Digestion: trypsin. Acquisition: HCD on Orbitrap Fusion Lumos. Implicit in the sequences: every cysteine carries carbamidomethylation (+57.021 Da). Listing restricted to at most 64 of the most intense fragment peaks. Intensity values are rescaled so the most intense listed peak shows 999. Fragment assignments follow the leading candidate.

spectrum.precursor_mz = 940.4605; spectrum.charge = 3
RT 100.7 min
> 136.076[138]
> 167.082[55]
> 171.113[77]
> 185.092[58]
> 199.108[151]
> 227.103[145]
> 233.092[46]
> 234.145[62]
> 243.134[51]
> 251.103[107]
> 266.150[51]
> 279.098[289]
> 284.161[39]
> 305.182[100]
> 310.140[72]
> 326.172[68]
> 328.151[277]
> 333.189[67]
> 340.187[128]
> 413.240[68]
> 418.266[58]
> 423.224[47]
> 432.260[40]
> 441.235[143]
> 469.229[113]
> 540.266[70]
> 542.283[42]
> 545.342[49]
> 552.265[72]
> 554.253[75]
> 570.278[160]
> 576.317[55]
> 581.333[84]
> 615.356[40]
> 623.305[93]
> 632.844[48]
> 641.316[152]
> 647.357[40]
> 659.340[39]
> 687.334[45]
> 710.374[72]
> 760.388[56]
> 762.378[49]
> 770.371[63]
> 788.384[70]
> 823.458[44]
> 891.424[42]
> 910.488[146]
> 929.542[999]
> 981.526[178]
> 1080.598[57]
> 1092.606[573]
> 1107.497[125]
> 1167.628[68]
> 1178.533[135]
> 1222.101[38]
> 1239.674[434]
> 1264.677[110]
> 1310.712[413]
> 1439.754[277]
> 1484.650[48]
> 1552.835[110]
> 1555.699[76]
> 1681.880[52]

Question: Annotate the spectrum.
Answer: {"y2": 234.145, "y3": 305.182, "y4": 418.266, "y5": 581.333, "y6": 710.374, "y7": 823.458, "y8": 910.488, "y9": 981.526, "y10": 1080.598, "y11": 1167.628, "y12": 1264.677, "y12²⁺": 632.844, "b2": 279.098, "b10²⁺": 570.278, "b13": 1484.650, "b14": 1555.699, "a2": 251.103, "internal PSV-H2O": 266.150, "internal PSV": 284.161, "internal PID": 326.172, "internal PIDLH": 576.317, "internal PIDLHA": 647.357, "imm. Y": 136.076}

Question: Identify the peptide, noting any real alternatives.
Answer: YDVPIDLHADETDAPSVASLEYIASK
Probability correct: 0.99
Likely co-fragmented peptide: TPELEAFYPTSVLVTGR, charge 2, m/z 940.50; its peaks: b2 199.108, b3 328.151, y3 333.189, y4 432.260, b4 441.235, y5 545.342, b6 641.316, b7 788.384, y9 929.542, y10 1092.606, y11 1239.674, y12 1310.712, y13 1439.754, y14 1552.835, y15 1681.880